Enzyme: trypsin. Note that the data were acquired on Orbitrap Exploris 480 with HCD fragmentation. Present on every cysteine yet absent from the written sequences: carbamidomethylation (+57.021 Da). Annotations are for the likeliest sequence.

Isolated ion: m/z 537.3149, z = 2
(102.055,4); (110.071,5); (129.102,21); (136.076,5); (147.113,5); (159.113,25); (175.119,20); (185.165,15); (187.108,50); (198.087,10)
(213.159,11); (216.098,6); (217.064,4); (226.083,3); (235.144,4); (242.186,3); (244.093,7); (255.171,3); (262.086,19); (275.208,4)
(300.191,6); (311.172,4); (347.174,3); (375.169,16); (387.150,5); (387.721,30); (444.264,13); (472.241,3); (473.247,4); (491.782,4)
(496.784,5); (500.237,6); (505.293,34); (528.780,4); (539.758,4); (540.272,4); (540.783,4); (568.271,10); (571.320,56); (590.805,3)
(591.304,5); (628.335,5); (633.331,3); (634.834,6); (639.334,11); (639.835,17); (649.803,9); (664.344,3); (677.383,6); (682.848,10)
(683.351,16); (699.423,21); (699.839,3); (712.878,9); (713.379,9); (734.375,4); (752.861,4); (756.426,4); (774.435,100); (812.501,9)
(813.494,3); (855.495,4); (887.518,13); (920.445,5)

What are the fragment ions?
- 129.102: y(1)-H2O
- 147.113: y(1)
- 159.113: a(2)
- 187.108: b(2)
- 275.208: y(2)
- 300.191: b(3)
- 387.150: internal-PSSD
- 387.721: y(7)^2+
- 444.264: y(8)^2+
- 500.237: internal-PSSDI
- 628.335: internal-PSSDIK
- 677.383: y(6)
- 756.426: y(7)-H2O
- 774.435: y(7)
- 887.518: y(8)

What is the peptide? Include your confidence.
#1 SVIPSSDIKK (confidence 99%)

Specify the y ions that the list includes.
y1, y2, y6, y7 and y8.

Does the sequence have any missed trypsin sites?
Count: 1. Location: after K9.